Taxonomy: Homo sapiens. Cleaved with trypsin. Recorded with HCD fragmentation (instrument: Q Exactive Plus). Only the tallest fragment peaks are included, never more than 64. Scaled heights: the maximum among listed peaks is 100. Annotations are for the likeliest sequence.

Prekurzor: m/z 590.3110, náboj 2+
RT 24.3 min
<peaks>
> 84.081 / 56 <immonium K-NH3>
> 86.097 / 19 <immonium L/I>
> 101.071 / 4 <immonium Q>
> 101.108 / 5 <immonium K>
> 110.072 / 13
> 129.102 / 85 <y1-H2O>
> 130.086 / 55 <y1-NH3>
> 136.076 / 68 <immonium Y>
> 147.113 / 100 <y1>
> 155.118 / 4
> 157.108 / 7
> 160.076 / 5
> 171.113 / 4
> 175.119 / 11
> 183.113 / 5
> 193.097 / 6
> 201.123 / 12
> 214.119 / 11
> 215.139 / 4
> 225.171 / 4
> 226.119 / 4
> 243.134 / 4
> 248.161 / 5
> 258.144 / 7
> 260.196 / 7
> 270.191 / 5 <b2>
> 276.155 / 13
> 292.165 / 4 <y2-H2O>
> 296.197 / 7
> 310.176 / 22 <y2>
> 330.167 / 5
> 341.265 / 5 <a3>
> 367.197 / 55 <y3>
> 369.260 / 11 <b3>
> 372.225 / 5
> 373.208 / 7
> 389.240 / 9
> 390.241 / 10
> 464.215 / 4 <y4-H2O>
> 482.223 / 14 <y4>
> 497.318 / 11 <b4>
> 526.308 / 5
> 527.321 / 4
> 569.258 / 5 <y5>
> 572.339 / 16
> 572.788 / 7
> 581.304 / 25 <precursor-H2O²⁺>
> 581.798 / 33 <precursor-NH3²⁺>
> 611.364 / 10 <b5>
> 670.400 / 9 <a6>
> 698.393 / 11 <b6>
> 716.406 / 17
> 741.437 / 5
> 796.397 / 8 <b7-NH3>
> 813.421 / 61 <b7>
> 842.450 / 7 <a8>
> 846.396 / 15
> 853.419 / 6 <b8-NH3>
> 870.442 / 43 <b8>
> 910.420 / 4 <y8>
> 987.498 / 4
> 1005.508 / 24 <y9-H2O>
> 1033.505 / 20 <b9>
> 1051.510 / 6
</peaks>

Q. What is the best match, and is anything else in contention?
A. RIVQNSN(deam)GYK
Chance of being right: 0.99

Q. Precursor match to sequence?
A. The calculated m/z equals 590.3095; accordingly, the error equals +2.6 ppm.

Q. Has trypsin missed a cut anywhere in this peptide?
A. The enzyme failed to cut after R1, giving a count of 1.

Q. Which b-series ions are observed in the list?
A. b2, b3, b4, b5, b6, b7, b8 and b9.

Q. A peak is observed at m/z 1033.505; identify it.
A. m/z 1033.505 is due to b9, that is, the first 9 residues (RIVQNSNGY), charge 1+.